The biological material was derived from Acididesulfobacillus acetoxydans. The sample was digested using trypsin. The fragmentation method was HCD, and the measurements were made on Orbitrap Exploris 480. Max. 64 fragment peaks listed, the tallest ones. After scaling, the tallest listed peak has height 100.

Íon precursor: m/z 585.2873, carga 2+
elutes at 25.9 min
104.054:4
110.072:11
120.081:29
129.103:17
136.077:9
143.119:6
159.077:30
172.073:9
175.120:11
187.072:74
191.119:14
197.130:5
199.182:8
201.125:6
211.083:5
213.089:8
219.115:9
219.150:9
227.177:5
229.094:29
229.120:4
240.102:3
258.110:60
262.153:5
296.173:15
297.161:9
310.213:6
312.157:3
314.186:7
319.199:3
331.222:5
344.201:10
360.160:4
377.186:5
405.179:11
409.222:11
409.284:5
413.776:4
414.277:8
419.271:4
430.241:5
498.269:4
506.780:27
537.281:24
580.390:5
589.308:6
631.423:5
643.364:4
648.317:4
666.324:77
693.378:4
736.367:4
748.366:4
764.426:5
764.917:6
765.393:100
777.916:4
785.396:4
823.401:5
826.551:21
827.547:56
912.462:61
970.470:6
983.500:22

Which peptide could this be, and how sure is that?
DAAFVEQFSR
Chance of being right: 99%

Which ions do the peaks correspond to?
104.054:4 ?
110.072:11 ?
120.081:29 immonium F
129.103:17 ?
136.077:9 ?
143.119:6 ?
159.077:30 a2+
172.073:9 ?
175.120:11 y1+
187.072:74 b2+
191.119:14 int. AF-CO
197.130:5 ?
199.182:8 ?
201.125:6 int. VE-CO
211.083:5 ?
213.089:8 ?
219.115:9 int. AF
219.150:9 ?
227.177:5 ?
229.094:29 ?
229.120:4 int. VE
240.102:3 b3-H2O+
258.110:60 b3+
262.153:5 y2+
296.173:15 ?
297.161:9 ?
310.213:6 ?
312.157:3 ?
314.186:7 ?
319.199:3 ?
331.222:5 ?
344.201:10 ?
360.160:4 ?
377.186:5 a4+
405.179:11 b4+
409.222:11 y3+
409.284:5 ?
413.776:4 ?
414.277:8 ?
419.271:4 ?
430.241:5 ?
498.269:4 ?
506.780:27 ?
537.281:24 y4+
580.390:5 ?
589.308:6 ?
631.423:5 ?
643.364:4 ?
648.317:4 y5-H2O+
666.324:77 y5+
693.378:4 ?
736.367:4 ?
748.366:4 y6-NH3+
764.426:5 ?
764.917:6 ?
765.393:100 y6+
777.916:4 ?
785.396:4 ?
823.401:5 ?
826.551:21 ?
827.547:56 ?
912.462:61 y7+
970.470:6 ?
983.500:22 y8+

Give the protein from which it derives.
Uncharacterized protein (DEACI_2468, A0A8S0W8F2), residues 132 to 141.

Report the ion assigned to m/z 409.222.
m/z 409.222 is due to y3+, that is, the last 3 residues (FSR), charge 1+.

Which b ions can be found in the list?
b2, b3 and b4.